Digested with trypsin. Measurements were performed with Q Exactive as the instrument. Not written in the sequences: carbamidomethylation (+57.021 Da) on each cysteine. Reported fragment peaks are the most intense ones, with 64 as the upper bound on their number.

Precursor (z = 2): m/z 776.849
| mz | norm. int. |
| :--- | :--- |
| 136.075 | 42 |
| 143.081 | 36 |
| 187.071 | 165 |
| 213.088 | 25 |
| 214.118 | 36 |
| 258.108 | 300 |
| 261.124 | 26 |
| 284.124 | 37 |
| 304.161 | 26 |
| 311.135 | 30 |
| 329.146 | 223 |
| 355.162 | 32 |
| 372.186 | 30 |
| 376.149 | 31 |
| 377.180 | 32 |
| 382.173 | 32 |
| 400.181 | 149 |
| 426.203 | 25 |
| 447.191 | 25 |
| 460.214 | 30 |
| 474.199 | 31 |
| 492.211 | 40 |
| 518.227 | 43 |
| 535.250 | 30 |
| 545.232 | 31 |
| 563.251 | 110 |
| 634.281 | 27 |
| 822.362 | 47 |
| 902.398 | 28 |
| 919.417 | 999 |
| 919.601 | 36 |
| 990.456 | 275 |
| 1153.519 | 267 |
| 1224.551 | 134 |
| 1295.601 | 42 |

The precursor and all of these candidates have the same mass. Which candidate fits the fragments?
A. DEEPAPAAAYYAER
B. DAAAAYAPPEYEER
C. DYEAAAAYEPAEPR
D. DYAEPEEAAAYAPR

B
Matching the b and y ions to the spectrum gives 1 for A, 14 for B, 0 for C and 0 for D.

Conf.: very strong, 99%
Fragment ions: imm Y at 136.075; int(AA) at 143.081; b2 at 187.071; int(AAA) at 214.118; b3 at 258.108; y2 at 304.161; b4-18 at 311.135; b4 at 329.146; a5 at 372.186; int(AAAY) at 377.180; b5-18 at 382.173; b5 at 400.181; y7(2+) at 460.214; a6 at 535.250; b6-18 at 545.232; b6 at 563.251; b7 at 634.281; y6 at 822.362; y7-17 at 902.398; y7 at 919.417; y8 at 990.456; y9 at 1153.519; y10 at 1224.551; y11 at 1295.601